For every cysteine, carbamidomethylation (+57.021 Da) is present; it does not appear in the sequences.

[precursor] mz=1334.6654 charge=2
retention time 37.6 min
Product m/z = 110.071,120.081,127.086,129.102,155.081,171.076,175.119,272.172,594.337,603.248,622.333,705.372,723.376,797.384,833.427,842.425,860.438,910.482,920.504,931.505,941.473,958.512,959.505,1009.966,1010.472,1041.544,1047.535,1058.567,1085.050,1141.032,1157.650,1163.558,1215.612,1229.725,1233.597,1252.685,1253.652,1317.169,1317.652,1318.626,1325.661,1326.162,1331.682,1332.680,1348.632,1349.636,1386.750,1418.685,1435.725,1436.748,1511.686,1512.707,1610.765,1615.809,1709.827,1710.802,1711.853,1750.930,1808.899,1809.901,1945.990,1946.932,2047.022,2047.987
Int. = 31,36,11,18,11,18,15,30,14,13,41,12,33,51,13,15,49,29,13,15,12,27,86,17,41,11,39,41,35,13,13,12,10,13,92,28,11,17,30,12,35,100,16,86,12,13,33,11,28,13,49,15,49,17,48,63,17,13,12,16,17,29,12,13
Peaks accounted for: 175.119 (y1) | 272.172 (y2) | 797.384 (y7) | 910.482 (y8) | 1047.535 (y9) | 1233.597 (y11) | 1348.632 (y12) | 1511.686 (y13) | 1610.765 (y14) | 1709.827 (y15) | 1808.899 (y16) | 1945.990 (y17) | 2047.022 (y18) | 622.333 (b6) | 723.376 (b7) | 860.438 (b8) | 959.505 (b9) | 1058.567 (b10) | 1157.650 (b11) | 1435.725 (b13) | 1163.558 (b21++) | 1215.612 (y11-H2O) | 1141.032 (y20-NH3++) | 705.372 (b7-H2O) | 842.425 (b8-H2O) | 1041.544 (b10-NH3) | 1418.685 (b13-NH3) | 594.337 (a6) | 931.505 (a9) | 1325.661 (precursor-H2O++) | 1326.162 (precursor-NH3++) | 110.071 (immonium H) | 120.081 (immonium F) | 1349.636 (y12 iso1) | 1809.901 (y16 iso1)
Candidate sequences:
  LGISNHTHVVVYDGEHLGSFYAPR (almost certain, 99%)
Modifications: none
Formula: C121H178N34O35
Monoisotopic mass: 2667.3194 Da
Matched intensity: 63%
Protein match: Thiosulfate sulfurtransferase (TST, Q16762)
Protein's organism: Homo sapiens
Residues whose order the peaks leave open: L1-H6, G14-E15, G18-Y21

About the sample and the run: The sample is from Homo sapiens. Recorded for this sample: run type: fraction series; strain: MHCC97H; material: cells; health: hepatocellular carcinoma; method: Q Exactive, data-dependent LC-MS/MS. Fragmented using HCD.